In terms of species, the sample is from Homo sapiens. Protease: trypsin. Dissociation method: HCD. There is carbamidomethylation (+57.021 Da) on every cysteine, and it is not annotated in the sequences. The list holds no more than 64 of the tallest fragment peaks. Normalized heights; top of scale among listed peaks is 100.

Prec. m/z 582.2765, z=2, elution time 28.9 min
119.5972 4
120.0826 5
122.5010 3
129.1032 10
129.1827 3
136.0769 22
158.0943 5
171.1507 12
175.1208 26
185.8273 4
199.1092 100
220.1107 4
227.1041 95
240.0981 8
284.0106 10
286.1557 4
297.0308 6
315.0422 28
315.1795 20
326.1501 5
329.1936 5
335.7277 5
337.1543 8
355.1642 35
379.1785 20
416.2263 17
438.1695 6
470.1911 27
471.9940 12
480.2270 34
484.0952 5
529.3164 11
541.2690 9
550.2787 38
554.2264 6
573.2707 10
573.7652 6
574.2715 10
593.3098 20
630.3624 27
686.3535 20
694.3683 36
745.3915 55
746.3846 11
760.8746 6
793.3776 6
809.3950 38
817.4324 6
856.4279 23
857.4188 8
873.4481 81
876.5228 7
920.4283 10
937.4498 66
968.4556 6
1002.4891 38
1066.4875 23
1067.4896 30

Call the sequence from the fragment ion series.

Since the precursor at m/z 582.2765 has charge 2+, its neutral mass is 1162.538 Da.

y series read C-terminus first; origin at water plus a proton (19.018):
y1 175.1208: +156.1030 = R
y3 379.1785: +204.0577 = possibly G + M(+15.99) (order not shown)
y4 480.2270: +101.0485 = T
y5 593.3098: +113.0828 = L/I
y6 694.3683: +101.0585 = T
y7 809.3950: +115.0267 = D
y8 937.4498: +128.0548 = Q
y9 1066.4875: +129.0377 = E
Mass difference, last y ion to MH+: 97.06 = P

b series, N-terminal residue first, counted from a proton (1.007):
b2 227.1041: +226.0968 = possibly E + P (order not shown)
b3 355.1642: +128.0601 = Q
b4 470.1911: +115.0269 = D

Reading, N- to C-terminus: PEQDTLT[gap 204.0577]R (unresolved stretches are given as masses). Each L may be isoleucine.

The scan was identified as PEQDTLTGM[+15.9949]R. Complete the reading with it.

204.0577: GM[+15.9949], 204.057 by calculation
Total: 1162.529 Da calculated, 1162.538 Da from the precursor.

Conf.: near certain, 99%
Annotation:
158.0943: y1-NH3
175.1208: y1
199.1092: a2
227.1041: b2
315.1795: y3-CH4SO
337.1543: b3-H2O
355.1642: b3
379.1785: y3
416.2263: y4-CH4SO
470.1911: b4
480.2270: y4
529.3164: y5-CH4SO
550.2787: parent-CH4SO 2+
573.2707: parent-H2O 2+
573.7652: parent-NH3 2+
593.3098: y5
630.3624: y6-CH4SO
694.3683: y6
745.3915: y7-CH4SO
809.3950: y7
873.4481: y8-CH4SO
920.4283: y8-NH3
937.4498: y8
1002.4891: y9-CH4SO
1066.4875: y9
1067.4896: y9 M+1